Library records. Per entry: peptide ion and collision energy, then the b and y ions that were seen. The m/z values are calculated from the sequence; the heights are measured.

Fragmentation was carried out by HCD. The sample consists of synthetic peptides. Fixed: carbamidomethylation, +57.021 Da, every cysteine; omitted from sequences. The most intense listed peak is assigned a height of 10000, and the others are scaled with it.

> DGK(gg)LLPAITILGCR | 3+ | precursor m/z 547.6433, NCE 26
505.255 10000 [y4]
392.171 9502 [y3]
719.387 5298 [y6]
809.452 4700 [b7]
618.339 3799 [y5]
641.362 3301 [b5]
1023.583 2500 [b9]
922.536 2200 [b8]
512.295 1899 [b9 2+]
500.784 1300 [y9 2+]
1136.667 900 [b10]
528.278 800 [b4]
415.194 700 [b3]
360.197 600 [y6 2+]
405.229 600 [b7 2+]
461.771 600 [b8 2+]
832.471 600 [y7]
309.673 500 [y5 2+]
335.150 400 [y2]
369.711 300 [b6 2+]
568.837 300 [b10 2+]
1000.561 300 [y9]
175.119 200 [y1]
253.131 200 [y4 2+]
416.739 200 [y7 2+]
557.326 200 [y10 2+]
903.508 200 [y8]
738.414 100 [b6]

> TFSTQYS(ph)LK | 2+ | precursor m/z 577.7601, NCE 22
906.397 10000 [y7]
249.123 4900 [b2]
819.365 1300 [y6]
336.155 600 [b3]
427.195 500 [y3]
590.259 500 [y4]
527.236 400 [y8 2+]
147.113 300 [y1]
718.317 300 [y5]
260.197 200 [y2]
453.702 200 [y7 2+]
565.262 200 [b5]
1008.407 100 [b8]
1053.465 100 [y8]

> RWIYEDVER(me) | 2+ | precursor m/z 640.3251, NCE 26
863.405 10000 [b6]
417.246 9199 [y3]
1091.516 6201 [b8]
189.135 6001 [y1]
1123.542 3799 [y8]
532.273 1899 [y4]
748.378 1500 [b5]
962.473 1500 [b7]
824.378 1100 [y6]
937.463 700 [y7]
456.272 400 [b3]

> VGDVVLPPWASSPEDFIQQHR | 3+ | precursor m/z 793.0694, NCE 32
897.932 10000 [y15 2+]
272.124 2600 [b3]
371.193 2300 [b4]
1169.570 1400 [y9]
849.405 1100 [y14 2+]
175.119 900 [y1]
470.261 800 [b5]
828.448 800 [y6]
1343.634 700 [y11]
568.295 500 [y4]
954.474 500 [y16 2+]
1256.602 500 [y10]
800.879 400 [y13 2+]
1414.671 400 [y12]
583.345 300 [b6]
585.289 300 [y9 2+]
943.474 300 [y7]
1697.803 300 [y14]
157.097 200 [b2]
312.178 200 [y2]
440.236 200 [y3]
1600.750 200 [y13]
672.321 100 [y11 2+]
680.398 100 [b7]

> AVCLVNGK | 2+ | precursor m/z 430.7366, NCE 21
690.360 10000 [y6]
345.684 5400 [y6 2+]
171.113 3501 [b2]
530.330 2200 [y5]
417.246 1500 [y4]
331.143 1300 [b3]
395.218 1100 [y7 2+]
318.177 800 [y3]
444.228 300 [b4]
204.134 200 [y2]
543.296 100 [b5]
789.429 100 [y7]

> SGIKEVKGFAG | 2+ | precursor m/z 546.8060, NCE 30
418.237 10000 [y8 2+]
707.372 9600 [y7]
614.351 9399 [b6]
835.467 8999 [y8]
473.771 8701 [b9 2+]
509.290 5498 [b10 2+]
515.282 5200 [b5]
479.261 4500 [y5]
147.076 4099 [y2]
578.330 4099 [y6]
474.779 3701 [y9 2+]
503.290 3401 [y10 2+]
742.446 3201 [b7]
799.467 2600 [b8]
258.145 2500 [b3]
294.145 1801 [y3]
946.536 1600 [b9]
145.061 1400 [b2]
386.240 1300 [b4]
351.166 1100 [y4]

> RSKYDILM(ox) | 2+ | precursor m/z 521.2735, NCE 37
650.326 10000 [b5]
166.053 6401 [y1]
763.410 3899 [b6]
279.137 2200 [y2]
325.666 2000 [b5 2+]
382.208 2000 [b6 2+]
876.494 1500 [b7]
535.299 600 [b4]
372.235 400 [b3]
244.140 200 [b2]
438.751 200 [b7 2+]